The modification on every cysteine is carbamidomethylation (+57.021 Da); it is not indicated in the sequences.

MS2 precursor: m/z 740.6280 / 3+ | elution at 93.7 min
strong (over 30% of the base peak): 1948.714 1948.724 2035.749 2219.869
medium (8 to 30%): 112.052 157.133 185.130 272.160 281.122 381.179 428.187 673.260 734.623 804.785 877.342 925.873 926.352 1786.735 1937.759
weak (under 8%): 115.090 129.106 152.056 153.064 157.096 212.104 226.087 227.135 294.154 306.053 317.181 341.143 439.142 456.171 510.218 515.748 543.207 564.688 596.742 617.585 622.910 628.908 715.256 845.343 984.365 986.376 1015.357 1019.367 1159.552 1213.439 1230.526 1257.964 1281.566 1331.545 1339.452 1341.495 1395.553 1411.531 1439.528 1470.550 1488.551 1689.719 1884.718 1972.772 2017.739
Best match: ALSPNEDGDETRS[+79.9663]EEESM[+15.9949]K, probability 65% / ALSPNEDGDET[+79.9663]RSEEESM[+15.9949]K, probability 30%
Fragment ions for the first candidate:
mz,ion
157.133,a2
185.130,b2
212.104,PN internal
272.160,b3
294.154,y2
317.181,y3-CH4SO
381.179,y3
456.171,PNED internal
510.218,y4
596.742,y9²⁺
734.623,precursor-H2O³⁺
804.785,y13²⁺
877.342,y15-H3PO4²⁺
925.873,y16-H3PO4²⁺
1395.553,y12-H3PO4
1884.718,y16-CH4SO
1937.759,y17-H3PO4
1948.714,y16
2017.739,y17-H2O
2035.749,y17
2219.869,precursor

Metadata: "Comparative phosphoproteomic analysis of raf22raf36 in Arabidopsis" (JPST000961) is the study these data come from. Source organism: Arabidopsis thaliana. Digestion: trypsin. Instrument: TripleTOF 5600.